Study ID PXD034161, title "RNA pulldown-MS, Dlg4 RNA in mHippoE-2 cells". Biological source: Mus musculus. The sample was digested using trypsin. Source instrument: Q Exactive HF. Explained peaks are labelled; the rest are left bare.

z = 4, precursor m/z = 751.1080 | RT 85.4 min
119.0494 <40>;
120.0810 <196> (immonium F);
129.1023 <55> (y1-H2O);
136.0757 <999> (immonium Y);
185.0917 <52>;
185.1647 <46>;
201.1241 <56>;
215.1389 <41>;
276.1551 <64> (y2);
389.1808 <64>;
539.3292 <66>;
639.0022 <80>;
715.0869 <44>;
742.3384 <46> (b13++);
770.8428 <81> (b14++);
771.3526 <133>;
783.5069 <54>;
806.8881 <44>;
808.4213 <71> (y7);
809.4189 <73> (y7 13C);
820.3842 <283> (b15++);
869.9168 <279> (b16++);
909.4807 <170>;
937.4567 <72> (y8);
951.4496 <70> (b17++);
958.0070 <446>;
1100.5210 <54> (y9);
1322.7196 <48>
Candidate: NSHETQFGINHFAGVVYYESQGFLEK
Match confidence: 90%
Could also be: none close
Modified residues: none | Molecular formula: C137H193N35O42 | Calculated mass: 3000.4042 Da | Share of listed intensity explained: 63% | Bonds covered: 8 of 25 | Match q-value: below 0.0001 | From protein: Unconventional myosin-VIIa (Myo7a, P97479) | Observed mass: 3000.403 Da | Order not fixed by the main ion series: N1-A13, S20-L24, E25-K26